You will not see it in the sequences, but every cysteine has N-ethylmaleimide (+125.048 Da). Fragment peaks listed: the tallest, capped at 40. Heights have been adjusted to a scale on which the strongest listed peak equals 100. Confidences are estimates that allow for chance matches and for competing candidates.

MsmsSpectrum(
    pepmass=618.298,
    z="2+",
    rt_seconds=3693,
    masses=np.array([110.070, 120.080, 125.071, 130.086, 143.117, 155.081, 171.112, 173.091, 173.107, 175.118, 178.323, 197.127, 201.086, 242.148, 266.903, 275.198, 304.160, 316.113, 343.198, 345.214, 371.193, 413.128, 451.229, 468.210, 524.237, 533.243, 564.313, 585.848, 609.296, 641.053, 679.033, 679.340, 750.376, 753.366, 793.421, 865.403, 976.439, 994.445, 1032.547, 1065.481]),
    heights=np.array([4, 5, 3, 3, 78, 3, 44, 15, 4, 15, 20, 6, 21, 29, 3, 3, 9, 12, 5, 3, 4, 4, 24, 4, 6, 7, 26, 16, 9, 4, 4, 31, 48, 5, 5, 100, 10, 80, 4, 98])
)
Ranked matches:
#1 GLAEDADLFER: 99%
Elemental formula: C53H82N14O20 | Bond coverage: 9 of 10 | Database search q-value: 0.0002 | Precursor neutral mass: 1234.581 Da | Residues the ladder does not order: G1-L2
Fragment annotation: 175.118 = y1, 304.160 = y2, 451.229 = y3, 564.313 = y4, 679.340 = y5, 750.376 = y6, 865.403 = y7, 994.445 = y8, 1065.481 = y9, 533.243 = y9(2+), 171.112 = b2, 242.148 = b3, 371.193 = b4, 976.439 = y8-18, 524.237 = y9-18(2+), 468.210 = b5-18, 143.117 = a2, 343.198 = a4, 609.296 = precursor-18(2+), 173.091 = int. AE-28, 201.086 = int. AE, 316.113 = int. AED, 120.080 = Imm-F

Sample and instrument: Species in the dataset: Yarrowia lipolytica and Rhodotorula toruloides. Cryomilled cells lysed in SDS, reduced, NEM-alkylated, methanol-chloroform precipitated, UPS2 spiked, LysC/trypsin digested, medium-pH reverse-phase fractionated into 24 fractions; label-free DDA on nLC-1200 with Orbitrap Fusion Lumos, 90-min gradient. Recorded for this sample: strain: IFO0880; material: cells; method: label-free data-dependent acquisition, Orbitrap Fusion Lumos. enzyme=trypsin. Which fragmentation method? HCD.